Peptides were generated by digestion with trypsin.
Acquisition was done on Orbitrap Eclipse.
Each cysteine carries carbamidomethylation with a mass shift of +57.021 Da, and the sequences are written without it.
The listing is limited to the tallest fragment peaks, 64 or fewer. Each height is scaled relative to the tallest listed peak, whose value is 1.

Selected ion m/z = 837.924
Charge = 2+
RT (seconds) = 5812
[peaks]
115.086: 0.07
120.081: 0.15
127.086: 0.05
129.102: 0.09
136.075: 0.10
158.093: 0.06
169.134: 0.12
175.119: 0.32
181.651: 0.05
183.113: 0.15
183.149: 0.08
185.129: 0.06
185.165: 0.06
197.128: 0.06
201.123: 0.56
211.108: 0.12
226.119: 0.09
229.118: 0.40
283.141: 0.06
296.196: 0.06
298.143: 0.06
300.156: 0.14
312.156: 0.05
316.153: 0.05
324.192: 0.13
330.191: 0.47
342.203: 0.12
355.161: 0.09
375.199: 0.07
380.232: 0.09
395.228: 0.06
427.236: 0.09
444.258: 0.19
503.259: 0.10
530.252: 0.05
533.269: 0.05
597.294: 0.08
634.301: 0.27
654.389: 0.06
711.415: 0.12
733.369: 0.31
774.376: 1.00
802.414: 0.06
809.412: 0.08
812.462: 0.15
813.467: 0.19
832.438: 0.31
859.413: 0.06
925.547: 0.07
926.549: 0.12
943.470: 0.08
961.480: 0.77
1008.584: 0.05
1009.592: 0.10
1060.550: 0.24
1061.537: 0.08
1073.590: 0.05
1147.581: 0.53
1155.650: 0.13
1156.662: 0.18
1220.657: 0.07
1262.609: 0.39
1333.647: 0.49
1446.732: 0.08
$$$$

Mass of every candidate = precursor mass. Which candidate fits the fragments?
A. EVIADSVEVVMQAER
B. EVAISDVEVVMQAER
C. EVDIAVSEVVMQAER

Candidate A.

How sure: confident
Peak labels: y1 = 175.119; y3 = 375.199; y4 = 503.259; y5 = 634.301; y6 = 733.369; y7 = 832.438; y8 = 961.480; y9 = 1060.550; y10 = 1147.581; y11 = 1262.609; y12 = 1333.647; y13 = 1446.732; b2 = 229.118; b3 = 342.203; y1-NH3 = 158.093; y8-H2O = 943.470; b2-H2O = 211.108; b3-H2O = 324.192; b4-H2O = 395.228; b6-H2O = 597.294; a2 = 201.123; int. IA = 185.129; int. SVE-H2O = 298.143; int. IAD = 300.156; int. SVE = 316.153
Further peaks fit a co-eluting peptide: AADPVFM[Oxidation]LTGPIPATR [z=2] - b4 = 355.161; y4 = 444.258; y7 = 711.415; y8 = 812.462; y9 = 925.547